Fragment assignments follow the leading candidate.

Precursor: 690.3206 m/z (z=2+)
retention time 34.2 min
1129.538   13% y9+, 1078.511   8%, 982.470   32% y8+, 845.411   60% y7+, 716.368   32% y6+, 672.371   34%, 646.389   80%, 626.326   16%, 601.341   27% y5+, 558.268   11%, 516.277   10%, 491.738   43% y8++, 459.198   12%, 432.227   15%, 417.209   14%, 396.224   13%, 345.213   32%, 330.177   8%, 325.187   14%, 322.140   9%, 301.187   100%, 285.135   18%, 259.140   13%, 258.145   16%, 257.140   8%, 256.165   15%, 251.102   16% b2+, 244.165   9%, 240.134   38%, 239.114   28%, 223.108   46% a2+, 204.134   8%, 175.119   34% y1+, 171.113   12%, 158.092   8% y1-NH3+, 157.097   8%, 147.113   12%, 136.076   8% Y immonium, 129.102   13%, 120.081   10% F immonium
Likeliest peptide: SYFHEDLQGQR - 0.99
PTMs: none; Molecular formula: C60H86N18O20; Precursor error: +0.1 ppm; Share of listed intensity explained: 37%; Backbone bonds with an ion: 6 of 10; Source protein: NFAT activation molecule 1 (NFAM1, Q8NET5); Taxon: Homo sapiens; Precursor neutral mass: 1378.627 Da

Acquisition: Sample species: Homo sapiens. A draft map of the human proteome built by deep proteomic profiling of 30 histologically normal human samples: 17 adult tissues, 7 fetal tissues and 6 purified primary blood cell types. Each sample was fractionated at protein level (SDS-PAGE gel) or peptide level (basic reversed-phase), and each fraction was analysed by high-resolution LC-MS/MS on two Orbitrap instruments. Sample details: clinical group: histologically normal; time: adult; material: monocytes; extract: basic reversed-phase peptide fractionation; method: basic reversed-phase fractionation, LTQ Orbitrap Elite; fraction: 22. Fragmentation method: HCD.